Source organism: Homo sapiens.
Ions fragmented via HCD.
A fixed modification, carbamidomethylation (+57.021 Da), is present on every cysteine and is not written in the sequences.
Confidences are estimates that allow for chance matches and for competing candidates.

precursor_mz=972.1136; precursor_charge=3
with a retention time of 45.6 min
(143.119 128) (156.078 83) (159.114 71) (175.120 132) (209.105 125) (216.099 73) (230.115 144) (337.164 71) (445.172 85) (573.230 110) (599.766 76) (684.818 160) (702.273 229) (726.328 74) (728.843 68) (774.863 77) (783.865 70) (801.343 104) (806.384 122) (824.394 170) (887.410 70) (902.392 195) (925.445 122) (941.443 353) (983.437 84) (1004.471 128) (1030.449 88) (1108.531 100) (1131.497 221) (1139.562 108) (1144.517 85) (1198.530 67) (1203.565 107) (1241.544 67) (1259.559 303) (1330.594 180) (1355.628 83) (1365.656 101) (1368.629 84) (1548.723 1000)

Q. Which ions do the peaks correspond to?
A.
| m/z | ion |
|---|---|
| 156.08 | y_1+ |
| 445.17 | y_4+ |
| 573.23 | y_5+ |
| 702.27 | y_6+ |
| 801.34 | y_7+ |
| 902.39 | y_8+ |
| 1030.45 | y_9+ |
| 1131.50 | y_10+ |
| 1259.56 | y_12+ |
| 1330.59 | y_13+ |
| 209.11 | b_2+ |
| 337.16 | b_3+ |
| 824.39 | b_8+ |
| 925.45 | b_9+ |
| 1355.63 | b_14+ |
| 728.84 | b_15++ |
| 1241.54 | y_12-H2O+ |
| 806.38 | b_8-H2O+ |
| 783.87 | b_16-H2O++ |
| 230.12 | QT internal |

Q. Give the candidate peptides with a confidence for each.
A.
- AHQTGETVTGSGTQTQAGATQTVEQDSSH (firm, 99%)

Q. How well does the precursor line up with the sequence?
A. The theoretical m/z is 972.1064, which gives an error of +7.4 ppm.

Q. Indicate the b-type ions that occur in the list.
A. b2, b3, b8, b9, b14 and b15.